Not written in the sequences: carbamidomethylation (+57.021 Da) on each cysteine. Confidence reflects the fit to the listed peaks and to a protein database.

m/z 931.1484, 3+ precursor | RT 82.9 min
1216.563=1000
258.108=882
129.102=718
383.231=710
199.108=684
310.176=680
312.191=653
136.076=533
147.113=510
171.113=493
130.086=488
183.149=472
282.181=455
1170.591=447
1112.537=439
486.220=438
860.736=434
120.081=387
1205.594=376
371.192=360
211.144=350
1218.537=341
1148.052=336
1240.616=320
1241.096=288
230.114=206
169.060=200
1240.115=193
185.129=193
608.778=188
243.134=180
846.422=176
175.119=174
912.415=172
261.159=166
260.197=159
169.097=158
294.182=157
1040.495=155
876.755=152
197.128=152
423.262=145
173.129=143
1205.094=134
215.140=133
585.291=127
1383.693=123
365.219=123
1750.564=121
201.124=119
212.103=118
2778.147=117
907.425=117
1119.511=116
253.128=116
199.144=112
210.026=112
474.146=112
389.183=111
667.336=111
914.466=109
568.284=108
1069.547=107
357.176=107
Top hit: TPIALATGIRPFPTEESINDEDIYK picked at isotope +1 [strong, 90%]
Modified residues: none
Monoisotopic mass: 2789.4123 Da
Intensity explained: 47%
Bond coverage: 9 of 24
Annotated peaks: {"120.081": "imm. F", "129.102": "y1-H2O", "130.086": "y1-NH3", "136.076": "imm. Y", "147.113": "y1", "171.113": "a2", "199.108": "b2", "212.103": "internal ATG-H2O", "230.114": "internal ATG", "282.181": "internal PIA", "294.182": "b3-H2O", "310.176": "y2", "312.191": "b3", "365.219": "b4-H2O", "383.231": "b4", "423.262": "y3", "474.146": "internal NDED", "667.336": "y5", "1112.537": "y19^2+", "1148.052": "y20^2+", "1240.115": "y22^2+", "1240.616": "y22^2+ M+1"}

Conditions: Taxonomy: Homo sapiens. Sample details: material: purified centrosomes; extract: centrosome fraction; method: nanoLC-MS/MS, Q Exactive. Digestion protease: trypsin. The technique used to fragment the peptides was HCD.